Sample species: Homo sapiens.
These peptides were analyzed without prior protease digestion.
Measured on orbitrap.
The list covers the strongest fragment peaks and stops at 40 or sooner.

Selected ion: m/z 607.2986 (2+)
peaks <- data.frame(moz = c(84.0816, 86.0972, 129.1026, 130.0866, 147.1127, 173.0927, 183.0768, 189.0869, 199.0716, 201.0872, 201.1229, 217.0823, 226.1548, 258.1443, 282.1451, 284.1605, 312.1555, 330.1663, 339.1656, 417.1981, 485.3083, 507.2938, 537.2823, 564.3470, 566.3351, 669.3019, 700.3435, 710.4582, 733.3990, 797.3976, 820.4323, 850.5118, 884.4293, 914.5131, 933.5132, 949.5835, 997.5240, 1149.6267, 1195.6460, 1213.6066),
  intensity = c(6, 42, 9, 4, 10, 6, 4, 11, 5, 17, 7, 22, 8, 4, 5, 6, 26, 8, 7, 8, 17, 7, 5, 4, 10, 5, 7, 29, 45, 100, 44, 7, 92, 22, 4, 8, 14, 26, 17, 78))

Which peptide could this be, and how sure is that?
DTISPYSRM[Oxidation]K
Confidence in the match: 99%
Next best: none

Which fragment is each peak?
84.0816,K-NH3 immonium
86.0972,L/I immonium
129.1026,y1-H2O
130.0866,y1-NH3
147.1127,y1
189.0869,a2
199.0716,b2-H2O
201.1229,internal IS
217.0823,b2
312.1555,b3-H2O
330.1663,b3
417.1981,b4
537.2823,y4
700.3435,y5
733.3990,y6-CH4SO
797.3976,y6
820.4323,y7-CH4SO
884.4293,y7
933.5132,y8-CH4SO

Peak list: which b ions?
b2, b3 and b4.

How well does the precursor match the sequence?
+1.5 ppm, based on a calculated m/z of 607.2977.

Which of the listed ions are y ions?
y1, y4, y5, y6 and y7.